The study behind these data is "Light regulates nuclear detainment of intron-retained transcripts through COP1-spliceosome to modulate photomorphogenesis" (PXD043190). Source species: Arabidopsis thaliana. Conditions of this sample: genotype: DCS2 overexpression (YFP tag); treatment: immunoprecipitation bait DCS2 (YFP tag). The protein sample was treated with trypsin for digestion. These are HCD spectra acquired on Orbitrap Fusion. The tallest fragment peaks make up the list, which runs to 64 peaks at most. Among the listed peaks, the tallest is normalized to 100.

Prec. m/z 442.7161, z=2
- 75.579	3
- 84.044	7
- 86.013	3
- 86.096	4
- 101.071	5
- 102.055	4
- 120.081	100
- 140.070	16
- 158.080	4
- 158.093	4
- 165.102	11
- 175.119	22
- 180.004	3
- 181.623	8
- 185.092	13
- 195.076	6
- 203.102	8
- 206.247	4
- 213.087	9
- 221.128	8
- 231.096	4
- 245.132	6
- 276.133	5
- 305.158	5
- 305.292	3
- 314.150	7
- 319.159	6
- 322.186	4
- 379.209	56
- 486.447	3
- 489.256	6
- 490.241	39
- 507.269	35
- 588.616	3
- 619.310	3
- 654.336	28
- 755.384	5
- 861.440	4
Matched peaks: 84.04 imm(E-H2O), 101.07 imm(Q), 102.06 a1, 120.08 imm(F), 158.09 y1-NH3, 175.12 y1, 203.10 a2, 213.09 b2-H2O, 231.10 b2, 276.13 internal FQ, 305.16 y2-NH3, 319.16 y5-NH3++, 322.19 y2, 379.21 y3, 489.26 y4-H2O, 490.24 y4-NH3, 507.27 y4, 654.34 y5, 755.38 y6
Best candidate: ETFQGFR
Certainty: 0.99
Elemental formula: C40H57N11O12
Calculated monoisotopic mass: 883.4188 Da
Error: -1.3 ppm
Cleavages seen: 6 of 6
Stretches of unproven order: none